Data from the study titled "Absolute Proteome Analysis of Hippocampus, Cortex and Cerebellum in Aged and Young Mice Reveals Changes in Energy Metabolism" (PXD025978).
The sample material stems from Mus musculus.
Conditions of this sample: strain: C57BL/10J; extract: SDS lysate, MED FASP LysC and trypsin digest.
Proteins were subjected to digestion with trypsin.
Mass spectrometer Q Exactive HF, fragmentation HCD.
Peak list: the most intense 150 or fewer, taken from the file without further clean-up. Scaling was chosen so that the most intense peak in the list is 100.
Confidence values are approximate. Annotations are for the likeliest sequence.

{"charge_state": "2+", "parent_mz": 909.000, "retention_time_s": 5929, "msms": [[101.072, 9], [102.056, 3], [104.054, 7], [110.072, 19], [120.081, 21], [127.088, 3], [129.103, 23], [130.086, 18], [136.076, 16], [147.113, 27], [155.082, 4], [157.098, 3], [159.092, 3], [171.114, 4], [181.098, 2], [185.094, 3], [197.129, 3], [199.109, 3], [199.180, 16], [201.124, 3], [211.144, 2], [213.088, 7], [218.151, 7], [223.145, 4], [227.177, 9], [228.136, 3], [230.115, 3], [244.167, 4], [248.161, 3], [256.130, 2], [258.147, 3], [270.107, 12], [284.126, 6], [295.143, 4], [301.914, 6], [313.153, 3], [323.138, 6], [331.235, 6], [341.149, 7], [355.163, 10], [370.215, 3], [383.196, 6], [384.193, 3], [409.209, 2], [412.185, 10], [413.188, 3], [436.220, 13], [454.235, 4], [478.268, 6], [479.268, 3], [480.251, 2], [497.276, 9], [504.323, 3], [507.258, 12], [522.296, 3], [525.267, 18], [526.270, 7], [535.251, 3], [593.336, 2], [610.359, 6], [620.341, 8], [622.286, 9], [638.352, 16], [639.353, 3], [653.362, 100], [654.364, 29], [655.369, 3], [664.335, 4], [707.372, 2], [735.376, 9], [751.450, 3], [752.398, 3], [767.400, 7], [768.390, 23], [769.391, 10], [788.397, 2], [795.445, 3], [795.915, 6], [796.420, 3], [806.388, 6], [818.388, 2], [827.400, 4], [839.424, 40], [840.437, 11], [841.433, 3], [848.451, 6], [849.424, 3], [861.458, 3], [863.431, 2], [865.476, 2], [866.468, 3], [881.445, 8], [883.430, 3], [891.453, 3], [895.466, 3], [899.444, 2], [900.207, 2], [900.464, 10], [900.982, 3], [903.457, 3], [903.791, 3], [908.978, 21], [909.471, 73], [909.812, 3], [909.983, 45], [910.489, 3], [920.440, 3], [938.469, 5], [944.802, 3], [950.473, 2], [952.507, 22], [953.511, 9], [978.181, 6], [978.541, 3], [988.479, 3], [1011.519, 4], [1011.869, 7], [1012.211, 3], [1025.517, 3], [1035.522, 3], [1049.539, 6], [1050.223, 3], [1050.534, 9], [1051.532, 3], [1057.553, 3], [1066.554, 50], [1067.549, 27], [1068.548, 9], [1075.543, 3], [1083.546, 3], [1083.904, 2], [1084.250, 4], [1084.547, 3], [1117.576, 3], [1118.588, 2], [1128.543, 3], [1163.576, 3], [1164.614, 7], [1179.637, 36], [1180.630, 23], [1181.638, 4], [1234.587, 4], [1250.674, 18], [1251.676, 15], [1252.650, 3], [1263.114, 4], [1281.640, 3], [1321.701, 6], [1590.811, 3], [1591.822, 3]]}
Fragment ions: [(147.113, "y1"), (218.151, "y2"), (331.235, "y3"), (653.362, "y7"), (768.390, "y8"), (839.424, "y9"), (952.507, "y10"), (1066.554, "y11"), (1179.637, "y12"), (1250.674, "y13"), (1321.701, "y14"), (767.400, "y16++"), (1590.811, "y17"), (795.915, "y17++"), (227.177, "b2"), (638.352, "b7"), (865.476, "b9"), (1164.614, "b12"), (129.103, "y1-H2O"), (130.086, "y1-NH3"), (201.124, "y2-NH3"), (1049.539, "y11-NH3"), (525.267, "y11-NH3++"), (478.268, "b5-H2O"), (620.341, "b7-H2O"), (848.451, "b9-NH3"), (199.180, "a2"), (610.359, "a7"), (127.088, "internal-GP-CO"), (155.082, "internal-GP"), (171.114, "internal-LG"), (185.094, "internal-PD-CO"), (213.088, "internal-PD"), (228.136, "internal-IN"), (270.107, "internal-GPD"), (284.126, "internal-PDA"), (323.138, "internal-PD[Dehydrated]GA"), (355.163, "internal-PDAA"), (383.196, "internal-LGPD"), (436.220, "internal-PD[Dehydrated]GAL"), (507.258, "internal-PD[Dehydrated]GALA"), (479.268, "b5-H2O isotope"), (639.353, "b7 isotope"), (654.364, "y7 isotope"), (655.369, "y7 2nd isotope"), (769.391, "y8 isotope"), (796.420, "y17++ isotope"), (953.511, "y10 isotope"), (1067.549, "y11 isotope"), (1068.548, "y11 2nd isotope"), (1251.676, "y13 isotope"), (1591.822, "y17 isotope")]
Proposed sequence: LLGPDAAINLADPD[Dehydrated]GALAK [strong]
Modified residues: dehydration on D14
Formula: C81H133N21O26
Calculated mass: 1815.9731 Da
Backbone bonds with an ion: 13 of 18
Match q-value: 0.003
Protein match: Dynactin subunit 2 (Dctn2, Q99KJ8)
Order taken from the database: P4-D5, P13-A16